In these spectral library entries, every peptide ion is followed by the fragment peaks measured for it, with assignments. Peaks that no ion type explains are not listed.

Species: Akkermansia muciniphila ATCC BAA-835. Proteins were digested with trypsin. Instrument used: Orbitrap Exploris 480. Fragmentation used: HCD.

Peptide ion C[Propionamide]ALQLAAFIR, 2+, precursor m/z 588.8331
147.059 32 a1
175.119 42 y1
218.096 63 a2
246.090 71 b2
359.174 55 b3
506.309 26 y4
577.346 74 y5
690.430 91 y6
801.466 18 y7-17
818.488 100 y7
931.571 96 y8
1002.604 24 y9
Reliability: strong